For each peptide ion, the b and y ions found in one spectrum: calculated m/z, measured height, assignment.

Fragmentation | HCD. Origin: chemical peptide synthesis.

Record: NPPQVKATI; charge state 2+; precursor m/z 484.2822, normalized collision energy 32
(132.102, 378) y1
(212.103, 270) b2
(233.150, 322) y2
(304.187, 61) y3
(309.156, 53) b3
(368.211, 12) b7 2+
(378.734, 795) y7 2+
(427.261, 999) y8 2+
(432.282, 318) y4
(531.350, 264) y5
(536.283, 37) b5
(659.409, 137) y6
(735.415, 34) b7
(756.461, 996) y7
(836.462, 38) b8
(853.514, 36) y8

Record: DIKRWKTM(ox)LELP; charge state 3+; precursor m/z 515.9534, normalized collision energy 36
(116.071, 999) y1
(229.118, 47) b2
(229.155, 68) y2
(414.248, 13) b6 2+
(464.772, 17) b7 2+
(513.314, 44) b4
(538.289, 39) b8 2+
(594.832, 48) b9 2+
(659.353, 130) b10 2+
(715.895, 40) b11 2+
(827.489, 53) b6
(928.536, 19) b7

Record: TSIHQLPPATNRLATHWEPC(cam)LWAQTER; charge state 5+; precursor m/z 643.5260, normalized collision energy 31
(175.119, 172) y1
(189.087, 54) b2
(203.108, 11) y3 2+
(267.138, 32) y4 2+
(302.656, 29) y5 2+
(304.162, 59) y2
(340.690, 34) b6 2+
(389.216, 63) b7 2+
(395.696, 42) y6 2+
(405.209, 320) y3
(439.230, 130) b4
(452.238, 11) y7 2+
(473.261, 9) b9 2+
(533.268, 539) y4
(567.289, 262) b5
(580.316, 35) b16 3+
(580.779, 144) y9 2+
(604.305, 999) y5
(642.343, 55) b17 3+
(680.373, 352) b6
(685.357, 251) b18 3+
(717.708, 75) b19 3+
(750.918, 16) b14 2+
(771.052, 317) b20 3+
(790.384, 321) y6
(801.442, 32) b15 2+
(808.746, 77) b21 3+
(813.066, 102) y20 3+
(845.417, 75) y21 3+
(869.971, 81) b16 2+
(903.468, 69) y7
(963.011, 41) b17 2+
(1027.532, 148) b18 2+
(1063.499, 20) y8
(1160.552, 123) y9
(1289.594, 31) y10

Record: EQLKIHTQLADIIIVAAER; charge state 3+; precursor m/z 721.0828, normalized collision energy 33
(175.119, 211) y1
(258.108, 187) b2
(304.162, 16) y2
(371.193, 62) b3
(375.199, 104) y3
(386.240, 11) y7 2+
(425.743, 36) b7 2+
(446.236, 357) y4
(489.772, 104) b8 2+
(545.304, 694) y5
(546.314, 222) b9 2+
(581.833, 35) b10 2+
(612.372, 39) b5
(639.346, 684) b11 2+
(658.388, 999) y6
(695.888, 144) b12 2+
(749.430, 71) b6
(752.430, 53) b13 2+
(771.472, 778) y7
(775.438, 48) y14 2+
(831.981, 12) y15 2+
(850.478, 34) b7
(884.556, 245) y8
(896.028, 52) y16 2+
(952.570, 71) y17 2+
(978.537, 37) b8
(999.583, 381) y9
(1070.620, 301) y10
(1183.704, 121) y11
(1277.685, 52) b11
(1311.763, 15) y12
(1390.769, 39) b12
(1412.811, 18) y13

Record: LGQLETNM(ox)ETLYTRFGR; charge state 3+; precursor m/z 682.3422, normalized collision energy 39
(171.113, 472) b2
(175.119, 456) y1
(232.140, 145) y2
(268.159, 32) y4 2+
(299.171, 999) b3
(318.682, 57) y5 2+
(379.209, 352) y3
(400.214, 128) y6 2+
(412.255, 53) b4
(456.756, 202) y7 2+
(507.280, 567) y8 2+
(535.310, 70) y4
(571.801, 266) y9 2+
(636.358, 108) y5
(645.319, 87) y10 2+
(702.340, 98) y11 2+
(752.864, 157) y12 2+
(756.389, 81) b7
(799.421, 157) y6
(817.386, 109) y13 2+
(833.909, 72) b14 2+
(873.928, 102) y14 2+
(912.505, 96) y7
(935.954, 26) b16 2+
(966.468, 54) y16 2+
(1013.553, 96) y8
(1142.595, 61) y9

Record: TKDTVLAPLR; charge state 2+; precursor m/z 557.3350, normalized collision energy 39
(175.119, 721) y1
(230.150, 208) b2
(345.177, 176) b3
(385.250, 209) y7 2+
(385.256, 209) y3
(456.293, 319) y4
(506.811, 55) y9 2+
(545.293, 47) b5
(569.377, 697) y5
(668.445, 235) y6
(769.493, 494) y7
(884.520, 999) y8

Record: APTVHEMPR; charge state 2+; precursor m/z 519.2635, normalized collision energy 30
(169.097, 170) b2
(175.119, 72) y1
(270.145, 232) b3
(272.172, 131) y2
(335.160, 390) y5 2+
(369.213, 59) b4
(384.695, 192) y6 2+
(403.212, 197) y3
(435.219, 188) y7 2+
(483.745, 999) y8 2+
(506.272, 57) b5
(532.255, 428) y4
(635.315, 45) b6
(669.314, 992) y5
(766.355, 43) b7
(768.382, 317) y6
(869.430, 533) y7
(966.483, 60) y8

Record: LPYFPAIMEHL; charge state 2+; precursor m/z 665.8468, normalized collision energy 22
(211.144, 185) b2
(269.161, 74) y2
(374.207, 178) b3
(398.203, 38) y3
(405.713, 94) y7 2+
(479.247, 24) y8 2+
(521.276, 318) b4
(529.244, 67) y4
(560.778, 50) y9 2+
(600.299, 227) b10 2+
(609.305, 999) y10 2+
(689.366, 31) b6
(713.365, 38) y6
(802.450, 28) b7
(810.418, 831) y7
(957.486, 222) y8
(1062.533, 50) b9
(1120.550, 308) y9
(1217.602, 33) y10

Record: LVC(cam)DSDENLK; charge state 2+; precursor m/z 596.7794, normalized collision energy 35
(147.113, 434) y1
(213.160, 265) b2
(374.240, 147) y3
(490.703, 219) y8 2+
(503.282, 150) y4
(540.237, 105) y9 2+
(705.341, 439) y6
(820.368, 342) y7
(980.399, 999) y8
(1079.467, 117) y9

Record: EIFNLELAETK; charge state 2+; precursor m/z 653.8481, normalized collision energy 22
(147.113, 90) y1
(243.134, 682) b2
(248.160, 366) y2
(377.203, 317) y3
(390.202, 110) b3
(402.229, 10) y7 2+
(448.240, 455) y4
(504.245, 129) b4
(532.785, 621) y9 2+
(561.324, 578) y5
(589.327, 78) y10 2+
(617.329, 157) b5
(690.367, 999) y6
(746.372, 44) b6
(803.451, 456) y7
(859.456, 27) b7
(917.494, 490) y8
(930.493, 33) b8
(1059.536, 22) b9
(1064.562, 855) y9
(1160.583, 11) b10
(1177.646, 8) y10